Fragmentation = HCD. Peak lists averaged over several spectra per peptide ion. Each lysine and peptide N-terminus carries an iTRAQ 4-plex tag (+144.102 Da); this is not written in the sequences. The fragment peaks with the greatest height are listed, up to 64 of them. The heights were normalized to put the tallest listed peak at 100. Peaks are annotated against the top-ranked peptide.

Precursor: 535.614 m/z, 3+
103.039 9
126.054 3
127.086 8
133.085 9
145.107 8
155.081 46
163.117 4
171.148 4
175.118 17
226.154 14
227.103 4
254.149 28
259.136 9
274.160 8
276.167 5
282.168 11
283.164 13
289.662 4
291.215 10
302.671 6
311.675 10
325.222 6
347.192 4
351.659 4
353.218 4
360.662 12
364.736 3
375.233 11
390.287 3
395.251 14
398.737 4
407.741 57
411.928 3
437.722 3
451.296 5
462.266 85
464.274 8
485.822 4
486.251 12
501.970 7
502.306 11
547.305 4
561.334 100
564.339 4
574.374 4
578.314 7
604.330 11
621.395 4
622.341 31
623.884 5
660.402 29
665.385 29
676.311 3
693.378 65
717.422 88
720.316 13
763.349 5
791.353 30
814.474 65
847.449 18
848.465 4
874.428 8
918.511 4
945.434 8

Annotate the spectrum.
  561.334 y5
  717.422 y7
  462.266 y4
  693.378 b6-H3PO4
  814.474 y8
  407.741 y8++
  155.081 int(PG)
  622.341 b5-H3PO4
  791.353 b6
  660.402 y6
  254.149 int(PGV)
  847.449 b8-H3PO4
  175.118 y1
  395.251 b2
  720.316 b5
  283.164 b4-H3PO4++
  360.662 b5++
  282.168 b1
  375.233 y3
  311.675 b5-H3PO4++
  259.136 y2-NH3
  945.434 b8
  145.107 cleaved tag
  127.086 int(PG-CO)
  464.274 b3-H3PO4
  763.349 a6
  276.167 y2
  353.218 int(PGVV)
  398.737 y8-H2O++
  347.192 b6-H3PO4++
  848.465 b8-H3PO4 iso1
  351.659 b5-H2O++

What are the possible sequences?
HLS(+79.97)TGAPGVVSVTR (confidence 0.85); or HLST(+79.97)GAPGVVSVTR (confidence 0.15)
The peaks do not settle the modification site.

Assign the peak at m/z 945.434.
Identity of m/z 945.434: b8 - the first 8 residues (HLSTGAPG), charge 1+.